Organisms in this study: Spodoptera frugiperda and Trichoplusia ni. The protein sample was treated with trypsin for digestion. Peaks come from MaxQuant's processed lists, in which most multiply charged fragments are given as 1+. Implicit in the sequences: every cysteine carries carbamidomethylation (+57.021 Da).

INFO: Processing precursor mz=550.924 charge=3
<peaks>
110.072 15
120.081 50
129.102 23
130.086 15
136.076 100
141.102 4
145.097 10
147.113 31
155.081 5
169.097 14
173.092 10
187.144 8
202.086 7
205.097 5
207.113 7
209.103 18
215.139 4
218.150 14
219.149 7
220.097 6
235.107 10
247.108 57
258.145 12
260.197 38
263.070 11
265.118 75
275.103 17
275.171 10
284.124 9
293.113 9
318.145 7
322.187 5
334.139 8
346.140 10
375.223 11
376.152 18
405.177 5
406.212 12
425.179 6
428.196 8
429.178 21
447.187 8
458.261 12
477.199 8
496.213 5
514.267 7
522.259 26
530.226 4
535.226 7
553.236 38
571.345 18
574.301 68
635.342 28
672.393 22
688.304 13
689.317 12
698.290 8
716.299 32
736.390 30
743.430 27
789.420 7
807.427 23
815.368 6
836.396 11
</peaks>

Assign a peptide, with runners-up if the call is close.
HASEAGYVFDPAMQK - 0.99

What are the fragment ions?
Imm-H at 110.072, Imm-F at 120.081, y1-H2O at 129.102, y1-NH3 at 130.086, Imm-Y at 136.076, internal-PA-CO at 141.102, y1 at 147.113, internal-PA at 169.097, b2 at 209.103, y2-NH3 at 258.145, y2 at 275.171, internal-DPA at 284.124, y3 at 406.212, b4 at 425.179, internal-PAMQ at 428.196, b5 at 496.213, b10-H2O(2+) at 530.226, b6-H2O at 535.226, b6 at 553.236, y5 at 574.301, a7 at 688.304, b7-H2O at 698.290, b7 at 716.299, b8 at 815.368, y7 at 836.396

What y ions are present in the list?
y1, y2, y3, y5 and y7.

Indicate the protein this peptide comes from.
NADH dehydrogenase [ubiquinone] 1 beta subcomplex subunit 4 (LOC118276302, A0A9R0DEY9, Spodoptera frugiperda), residues 39 to 53.

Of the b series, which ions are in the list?
b2, b4, b5, b6, b7 and b8.

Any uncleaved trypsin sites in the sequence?
Zero missed sites.